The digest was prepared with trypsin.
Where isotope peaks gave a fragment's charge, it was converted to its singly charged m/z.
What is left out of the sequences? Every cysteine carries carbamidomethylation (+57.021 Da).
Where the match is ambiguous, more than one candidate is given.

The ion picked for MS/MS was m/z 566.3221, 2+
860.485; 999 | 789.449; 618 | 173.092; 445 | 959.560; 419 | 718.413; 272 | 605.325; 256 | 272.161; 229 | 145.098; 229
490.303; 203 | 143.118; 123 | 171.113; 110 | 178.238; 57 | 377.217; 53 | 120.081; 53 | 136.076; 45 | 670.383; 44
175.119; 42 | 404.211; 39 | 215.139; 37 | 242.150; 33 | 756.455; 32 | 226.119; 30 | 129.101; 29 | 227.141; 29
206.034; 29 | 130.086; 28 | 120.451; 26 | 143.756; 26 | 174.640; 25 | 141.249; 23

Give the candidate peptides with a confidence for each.
TAVAALDITTR
Confidence: 99%
Lower-ranked matches: none in contention

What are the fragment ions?
* 175.119 = y1
* 377.217 = y3
* 490.303 = y4
* 605.325 = y5
* 718.413 = y6
* 789.449 = y7
* 860.485 = y8
* 959.560 = y9
* 173.092 = b2
* 272.161 = b3
* 145.098 = a2
* 143.118 = int. AV-CO
* 171.113 = int. AV
* 215.139 = int. IT
* 242.150 = int. AVA

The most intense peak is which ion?
The peak at m/z 860.485 is the ion y8, which here means the last 8 residues (AALDITTR), charge 1+.

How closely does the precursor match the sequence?
Calc. m/z 566.3220, error +0.1 ppm.

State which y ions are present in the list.
y1, y3, y4, y5, y6, y7, y8 and y9.